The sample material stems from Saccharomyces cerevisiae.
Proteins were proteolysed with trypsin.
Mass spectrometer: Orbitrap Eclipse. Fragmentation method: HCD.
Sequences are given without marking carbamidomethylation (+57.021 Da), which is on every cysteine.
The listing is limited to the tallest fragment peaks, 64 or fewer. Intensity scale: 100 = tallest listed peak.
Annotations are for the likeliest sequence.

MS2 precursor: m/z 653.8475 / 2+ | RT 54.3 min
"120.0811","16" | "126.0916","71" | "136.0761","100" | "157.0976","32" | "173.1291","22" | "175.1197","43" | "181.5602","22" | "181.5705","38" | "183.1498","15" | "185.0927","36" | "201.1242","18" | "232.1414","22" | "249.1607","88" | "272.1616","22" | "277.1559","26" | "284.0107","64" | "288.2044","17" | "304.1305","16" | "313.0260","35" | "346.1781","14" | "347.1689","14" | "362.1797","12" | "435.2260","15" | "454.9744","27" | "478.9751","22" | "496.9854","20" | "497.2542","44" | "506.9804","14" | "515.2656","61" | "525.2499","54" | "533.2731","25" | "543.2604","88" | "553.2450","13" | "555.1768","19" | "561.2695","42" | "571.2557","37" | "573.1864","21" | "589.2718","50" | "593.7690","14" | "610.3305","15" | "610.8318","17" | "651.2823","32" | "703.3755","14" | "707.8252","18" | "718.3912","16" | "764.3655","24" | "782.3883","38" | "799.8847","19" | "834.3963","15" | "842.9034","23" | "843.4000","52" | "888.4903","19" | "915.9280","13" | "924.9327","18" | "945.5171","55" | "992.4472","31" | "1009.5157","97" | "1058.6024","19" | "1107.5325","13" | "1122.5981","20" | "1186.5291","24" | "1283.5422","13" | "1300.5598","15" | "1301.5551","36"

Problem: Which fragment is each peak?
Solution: y1 175.1197, y2 288.2044, y6 782.3883, y8 1009.5157, y9 1122.5981, y10^2 610.3305, b2 185.0927, y6-CH4SO 718.3912, y7-CH4SO 888.4903, y8-CH4SO 945.5171, y9-CH4SO 1058.6024, a2 157.0976, Imm-F 120.0811, Imm-K(ac)-NH3 126.0916, y10^2 isotope 610.8318

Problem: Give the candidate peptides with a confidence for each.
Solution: SPIGK(+42.01)AM(+15.99)FEIR
Probability: 99%

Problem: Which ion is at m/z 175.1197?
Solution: m/z 175.1197 is labelled y1, which refers to the last residue (R), charge 1+.

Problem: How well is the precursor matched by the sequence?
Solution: Against the calculated m/z of 653.8448, the error is +4.1 ppm.

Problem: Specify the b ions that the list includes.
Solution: b2.